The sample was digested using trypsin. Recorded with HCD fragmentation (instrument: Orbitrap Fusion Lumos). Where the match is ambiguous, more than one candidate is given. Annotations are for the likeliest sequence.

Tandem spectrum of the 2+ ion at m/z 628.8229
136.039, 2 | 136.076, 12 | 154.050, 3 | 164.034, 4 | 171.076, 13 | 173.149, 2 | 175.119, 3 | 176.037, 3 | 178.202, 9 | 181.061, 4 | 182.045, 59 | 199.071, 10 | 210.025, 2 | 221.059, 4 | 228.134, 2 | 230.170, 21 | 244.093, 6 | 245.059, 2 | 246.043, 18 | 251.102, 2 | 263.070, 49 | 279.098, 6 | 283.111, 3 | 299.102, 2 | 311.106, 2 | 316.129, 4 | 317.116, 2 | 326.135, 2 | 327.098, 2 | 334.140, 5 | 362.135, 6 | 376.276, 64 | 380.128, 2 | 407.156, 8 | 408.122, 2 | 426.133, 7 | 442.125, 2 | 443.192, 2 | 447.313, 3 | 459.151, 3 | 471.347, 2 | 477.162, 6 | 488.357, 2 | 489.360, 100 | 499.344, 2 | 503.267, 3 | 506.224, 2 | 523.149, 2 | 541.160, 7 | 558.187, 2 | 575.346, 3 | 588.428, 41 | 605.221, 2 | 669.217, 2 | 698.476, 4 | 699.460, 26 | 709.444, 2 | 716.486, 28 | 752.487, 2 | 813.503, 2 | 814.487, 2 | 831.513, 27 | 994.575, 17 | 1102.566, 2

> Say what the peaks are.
{"376.276": "y1", "489.360": "y2", "588.428": "y3", "716.486": "y4", "831.513": "y5", "994.575": "y6", "263.070": "b2", "426.133": "b3", "541.160": "b4", "669.217": "b5", "471.347": "y2-H2O", "698.476": "y4-H2O", "699.460": "y4-NH3", "813.503": "y5-H2O", "814.487": "y5-NH3", "199.071": "b2-CH4SO", "245.059": "b2-H2O", "362.135": "b3-CH4SO", "408.122": "b3-H2O", "477.162": "b4-CH4SO", "523.149": "b4-H2O", "605.221": "b5-CH4SO", "228.134": "QV internal", "244.093": "DQ internal", "251.102": "YD-CO internal", "279.098": "YD internal", "283.111": "M[Oxidation]Y-CO internal", "311.106": "M[Oxidation]Y internal", "407.156": "YDQ internal", "506.224": "YDQV internal", "136.076": "immonium Y", "230.170": "tag ion"}

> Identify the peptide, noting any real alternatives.
DM[Oxidation]YDQVLK[TMT6plex]
Match confidence: almost certain
Other contenders: none in contention